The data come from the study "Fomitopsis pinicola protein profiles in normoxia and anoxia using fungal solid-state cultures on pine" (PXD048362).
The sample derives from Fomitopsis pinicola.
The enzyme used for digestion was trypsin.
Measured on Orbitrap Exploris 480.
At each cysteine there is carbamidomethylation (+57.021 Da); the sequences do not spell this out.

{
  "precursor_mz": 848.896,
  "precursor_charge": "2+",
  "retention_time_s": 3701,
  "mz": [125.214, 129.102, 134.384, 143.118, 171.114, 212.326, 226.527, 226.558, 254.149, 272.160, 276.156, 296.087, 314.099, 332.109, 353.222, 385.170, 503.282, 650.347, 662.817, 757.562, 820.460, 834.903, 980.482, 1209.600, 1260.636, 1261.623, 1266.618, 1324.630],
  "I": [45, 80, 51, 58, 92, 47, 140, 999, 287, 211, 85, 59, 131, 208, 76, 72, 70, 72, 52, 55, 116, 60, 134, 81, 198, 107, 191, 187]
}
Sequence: ESDVGTQCGLFNIEK, confident
Mods: only the fixed ones; Formula: C71H113N19O27S; Calculated monoisotopic mass: 1695.7774 Da; Explained intensity: 29%; Backbone bonds with an ion: 8 of 14; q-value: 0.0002; Source protein: T-complex protein 1 subunit gamma (FOMPIDRAFT_1024271, S8E3P8); Precursor neutral mass: 1695.777 Da; Stretches of unproven order: E1-D3, T6-Q7, G9-L10, N12-I13, E14-K15
Annotated peaks: 129.10 [y1-H2O+] | 276.16 [y2+] | 314.10 [b3-H2O+] | 332.11 [b3+] | 503.28 [y4+] | 650.35 [y5+] | 820.46 [y7+] | 980.48 [y8+] | 1209.60 [y10+] | 1266.62 [y11+]